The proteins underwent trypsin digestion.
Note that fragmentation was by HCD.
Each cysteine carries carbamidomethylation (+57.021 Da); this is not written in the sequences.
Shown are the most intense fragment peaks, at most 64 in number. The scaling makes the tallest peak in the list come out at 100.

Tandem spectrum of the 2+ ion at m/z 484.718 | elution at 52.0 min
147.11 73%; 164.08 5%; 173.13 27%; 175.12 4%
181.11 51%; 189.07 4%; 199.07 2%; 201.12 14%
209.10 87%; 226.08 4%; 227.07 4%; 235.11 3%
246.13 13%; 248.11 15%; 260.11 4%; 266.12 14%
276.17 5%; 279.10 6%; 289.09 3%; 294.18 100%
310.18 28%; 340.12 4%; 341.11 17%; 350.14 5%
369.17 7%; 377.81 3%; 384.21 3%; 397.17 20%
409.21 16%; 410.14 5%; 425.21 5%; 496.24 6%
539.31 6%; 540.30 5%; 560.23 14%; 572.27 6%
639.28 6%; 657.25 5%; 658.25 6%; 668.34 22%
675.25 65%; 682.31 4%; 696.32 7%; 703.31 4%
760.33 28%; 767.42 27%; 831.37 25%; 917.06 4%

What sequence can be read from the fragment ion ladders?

Precursor neutral mass is 967.421 Da (m/z 484.718, charge state 2+).

With water plus a proton (19.018) as the starting point, the y ladder from the C-terminus reads:
y1 147.11: +128.09 = K
y2 294.18: +147.07 = F
y3 409.21: +115.03 = D
y4 572.27: +163.06 = Y
y5 703.31: +131.04 = M
y6 760.33: +57.02 = G
y7 831.37: +71.04 = A
Gap from the last y ion to MH+: 137.06 = H

In the b series, reading runs from the N-terminus and begins at a proton (1.007):
b2 209.10: +208.09 = a mass that would fit A + H
b3 266.12: +57.02 = G
b4 397.17: +131.05 = M
b5 560.23: +163.06 = Y
b6 675.25: +115.02 = D
End of the b ladder to MH+ - H2O: 275.17 = a mass that would fit F + K

The peptide comes out as HAGMYDFK, calculated mass 967.422 Da.

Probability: 99%
Assignments: 147.11 = y1, 181.11 = a2, 189.07 = GM internal, 209.10 = b2, 248.11 = b3-H2O, 260.11 = AGM internal, 266.12 = b3, 276.17 = y2-H2O, 279.10 = YD internal, 294.18 = y2, 369.17 = a4, 397.17 = b4, 409.21 = y3, 410.14 = MYD internal, 560.23 = b5, 572.27 = y4, 657.25 = b6-H2O, 675.25 = b6, 703.31 = y5, 760.33 = y6, 831.37 = y7